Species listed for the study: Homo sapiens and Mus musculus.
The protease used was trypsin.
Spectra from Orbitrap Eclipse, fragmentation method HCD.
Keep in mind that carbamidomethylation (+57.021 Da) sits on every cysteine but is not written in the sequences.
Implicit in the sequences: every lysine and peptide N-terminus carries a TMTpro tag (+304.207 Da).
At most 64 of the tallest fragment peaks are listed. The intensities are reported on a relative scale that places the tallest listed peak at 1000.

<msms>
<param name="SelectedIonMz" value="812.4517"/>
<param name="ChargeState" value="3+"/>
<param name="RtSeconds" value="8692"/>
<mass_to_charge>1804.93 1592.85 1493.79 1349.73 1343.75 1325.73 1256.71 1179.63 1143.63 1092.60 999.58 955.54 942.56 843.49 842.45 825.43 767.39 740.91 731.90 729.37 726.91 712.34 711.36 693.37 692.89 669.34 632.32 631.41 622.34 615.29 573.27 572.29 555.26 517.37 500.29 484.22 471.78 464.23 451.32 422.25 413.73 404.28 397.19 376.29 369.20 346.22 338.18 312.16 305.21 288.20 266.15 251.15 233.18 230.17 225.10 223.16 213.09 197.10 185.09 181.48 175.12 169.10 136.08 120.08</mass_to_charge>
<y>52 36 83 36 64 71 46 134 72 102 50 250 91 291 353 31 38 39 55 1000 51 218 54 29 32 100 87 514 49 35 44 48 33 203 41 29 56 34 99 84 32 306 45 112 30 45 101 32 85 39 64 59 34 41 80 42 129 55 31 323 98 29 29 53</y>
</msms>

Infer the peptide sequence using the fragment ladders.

Taking the precursor at m/z 812.4517 with its charge of 3+, we get a neutral mass of 2434.333 Da.

Series: y; read from: C-terminus; start: water plus a proton (19.018):
y1 175.12: +156.10 = R
y? 464.23: +289.11 = a stretch of undetermined residues
y? 632.32: +168.09 = perhaps A + P (order unknown)
y? 729.37: +97.05 = P
y? 842.45: +113.08 = L/I
y? 955.54: +113.09 = L/I
y? 1092.60: +137.06 = H
y? 1179.63: +87.03 = S
y? 1349.73: +170.10 = perhaps A + V, or G + L/I (order unknown)
y? 1493.79: +144.06 = perhaps G + S (order unknown)
y? 1592.85: +99.06 = V
y? 1804.93: +212.08 = perhaps D + P (order unknown)
Going from the last y ion to the whole peptide (MH+): 630.41 = a stretch of undetermined residues

b fragments, read from the N-terminus, starting with one proton (1.007):
b1 404.28: +403.27 = V with the terminal +304.21
b2 517.37: +113.09 = L/I
b3 631.41: +114.04 = N
b5 843.49: +212.08 = perhaps D + P (order unknown)
b6 942.56: +99.07 = V
b7 999.58: +57.02 = G
b9 1143.63: +144.05 = perhaps G + S (order unknown)
b10 1256.71: +113.08 = L/I
b11 1343.75: +87.04 = S

Given the precursor mass, the b ion at 999.58 and the y ion at 1349.73 break bonds that are 87.04 apart: S
Given the precursor mass, the b ion at 1143.63 and the y ion at 1349.73 break bonds that are 57.01 apart: G

Sequence with mass gaps: VLN<212.08>VGSGLSHLLP<168.09><289.11>R. Read L as L or I.

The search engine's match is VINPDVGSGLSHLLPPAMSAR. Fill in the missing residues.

212.08: PD, 212.080 by calculation
168.09: PA, 168.090 by calculation
289.11: MSA, 289.110 by calculation
Its calculated mass is 2434.333 Da, and the precursor gives 2434.333.

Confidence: 0.99
Peak identities: {"int. PA": 169.10, "y1+": 175.12, "int. PD-CO": 185.09, "int. SH-CO": 197.10, "int. PD": 213.09, "int. HL-CO": 223.16, "int. SH": 225.10, "int. HL": 251.15, "int. PPA": 266.15, "tag ion": 305.21, "int. PDV": 312.16, "int. LSH": 338.18, "a1+": 376.29, "int. PPAM": 397.19, "b1+": 404.28, "y4+": 464.23, "int. PPAMS": 484.22, "b2+": 517.37, "int. PPAMSA": 555.26, "y6-NH3+": 615.29, "b3+": 631.41, "y6+": 632.32, "y7-H2O+": 711.36, "y7-NH3+": 712.34, "y7+": 729.37, "b12-H2O++": 731.90, "b12++": 740.91, "y8-NH3+": 825.43, "y8+": 842.45, "b5+": 843.49, "b6+": 942.56, "y9+": 955.54, "b7+": 999.58, "y10+": 1092.60, "b9+": 1143.63, "y11+": 1179.63, "b10+": 1256.71, "b11-H2O+": 1325.73, "b11+": 1343.75, "y13+": 1349.73, "y15+": 1493.79, "y16+": 1592.85, "y18+": 1804.93}